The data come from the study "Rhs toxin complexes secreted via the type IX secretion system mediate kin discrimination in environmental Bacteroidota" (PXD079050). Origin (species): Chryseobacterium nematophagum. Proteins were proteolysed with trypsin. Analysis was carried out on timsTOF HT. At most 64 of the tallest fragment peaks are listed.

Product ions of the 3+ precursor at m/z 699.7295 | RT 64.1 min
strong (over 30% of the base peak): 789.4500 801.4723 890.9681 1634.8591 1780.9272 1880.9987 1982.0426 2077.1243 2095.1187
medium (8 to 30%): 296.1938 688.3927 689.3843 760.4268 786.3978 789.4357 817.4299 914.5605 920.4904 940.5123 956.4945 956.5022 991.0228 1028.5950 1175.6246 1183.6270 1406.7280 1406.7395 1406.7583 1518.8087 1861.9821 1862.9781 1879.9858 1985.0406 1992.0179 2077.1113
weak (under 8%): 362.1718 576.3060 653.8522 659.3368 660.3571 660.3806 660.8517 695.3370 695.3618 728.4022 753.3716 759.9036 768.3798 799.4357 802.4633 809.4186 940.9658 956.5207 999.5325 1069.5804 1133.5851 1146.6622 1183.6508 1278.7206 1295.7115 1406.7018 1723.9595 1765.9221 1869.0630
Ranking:
  EVSKENVLGINIIDLLAEK (high)
Mods: none | Calculated mass: 2096.1729 Da | Precursor mass error: -3.0 ppm | Source protein: Tyrosine--tRNA ligase (tyrS, A0A3M7L9R5) | Residues: 355-373 | Taxon: Chryseobacterium nematophagum | Precursor neutral mass: 2096.167 Da
Peaks accounted for:
* 688.3927 = y6
* 768.3798 = b7-H2O
* 786.3978 = b7
* 801.4723 = y7
* 914.5605 = y8
* 956.5022 = b9
* 1028.5950 = y9
* 1069.5804 = b10
* 1183.6270 = b11
* 1869.0630 = y17
Probable co-eluting peptide: LTVFDISGKNVMTQNVTVK (3+), giving b6 689.3843, y7 789.4500, y8 920.4904, b13 1406.7280, y16 1780.9272, y17 1879.9858